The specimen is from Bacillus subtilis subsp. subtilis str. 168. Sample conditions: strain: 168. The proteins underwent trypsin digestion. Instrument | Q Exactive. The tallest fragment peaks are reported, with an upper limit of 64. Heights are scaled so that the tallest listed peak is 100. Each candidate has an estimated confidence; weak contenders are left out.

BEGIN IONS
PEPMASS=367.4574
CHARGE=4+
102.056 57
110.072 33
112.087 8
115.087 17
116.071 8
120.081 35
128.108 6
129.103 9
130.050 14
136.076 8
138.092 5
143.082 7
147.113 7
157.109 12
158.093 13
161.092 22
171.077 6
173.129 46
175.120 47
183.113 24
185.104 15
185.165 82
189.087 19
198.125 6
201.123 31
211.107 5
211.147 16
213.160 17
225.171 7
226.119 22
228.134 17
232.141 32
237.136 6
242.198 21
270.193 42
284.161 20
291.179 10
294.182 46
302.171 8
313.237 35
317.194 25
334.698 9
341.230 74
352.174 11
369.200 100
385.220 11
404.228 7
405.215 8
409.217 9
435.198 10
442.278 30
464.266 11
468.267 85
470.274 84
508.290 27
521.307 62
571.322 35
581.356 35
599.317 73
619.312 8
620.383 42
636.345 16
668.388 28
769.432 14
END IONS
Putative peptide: RLAEEVTSLVHGR (very strong, 99%)
Calculated mass: 1465.8001 Da; Backbone bonds with an ion: 11 of 12; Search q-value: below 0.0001; Residues the ladder does not order: R1-L2
Fragment matches: y3 = 369.200; y4 = 468.267; b4 = 470.274; internal LV-CO = 185.165; b3 = 341.230; b5 = 599.317; imm. E = 102.056; y1 = 175.120; internal VT-CO = 173.129; b2 = 270.193; a3 = 313.237; a5 = 571.322; y5 = 581.356; imm. H = 110.072; y2 = 232.141; internal VT = 201.123; a4 = 442.278; y6 = 668.388; internal VT-H2O = 183.113; internal TS-CO = 161.092; a2 = 242.198; internal TSL-H2O = 284.161; internal TS = 189.087; internal LV = 213.160; y3 2+ = 185.104; y7 = 769.432; y1-NH3 = 158.093; y1-H2O = 157.109; y7 2+ = 385.220; y3-NH3 = 352.174; y5 2+ = 291.179; y6 2+ = 334.698; internal TSL = 302.171; imm. R-NH3 = 112.087; internal VH = 237.136; internal TS-H2O = 171.077